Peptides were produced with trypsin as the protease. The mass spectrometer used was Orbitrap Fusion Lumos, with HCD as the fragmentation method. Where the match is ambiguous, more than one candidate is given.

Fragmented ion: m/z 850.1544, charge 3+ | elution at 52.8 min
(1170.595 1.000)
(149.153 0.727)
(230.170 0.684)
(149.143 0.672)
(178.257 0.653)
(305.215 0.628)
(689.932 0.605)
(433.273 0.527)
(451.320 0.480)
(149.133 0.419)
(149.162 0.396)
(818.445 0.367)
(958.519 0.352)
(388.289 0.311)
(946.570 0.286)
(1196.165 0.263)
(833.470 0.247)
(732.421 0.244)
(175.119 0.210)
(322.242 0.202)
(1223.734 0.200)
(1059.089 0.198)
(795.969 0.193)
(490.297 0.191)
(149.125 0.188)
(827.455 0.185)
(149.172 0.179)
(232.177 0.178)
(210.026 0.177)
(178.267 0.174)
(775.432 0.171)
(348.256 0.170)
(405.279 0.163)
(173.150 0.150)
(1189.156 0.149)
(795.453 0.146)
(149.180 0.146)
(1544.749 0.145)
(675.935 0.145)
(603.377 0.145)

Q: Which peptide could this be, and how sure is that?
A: (tmtpro)-QGLETLK(tmtpro)PDYSEQK(tmtpro) (confidence 99%)

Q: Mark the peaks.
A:
m/z 305.22: whole tag
m/z 405.28: a1
m/z 433.27: b1
m/z 451.32: y1
m/z 490.30: b2
m/z 603.38: b3
m/z 689.93: b7++
m/z 732.42: b4
m/z 795.45: y4
m/z 795.97: b9++
m/z 833.47: b5
m/z 958.52: y5
m/z 1170.60: y7

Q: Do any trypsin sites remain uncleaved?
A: None present.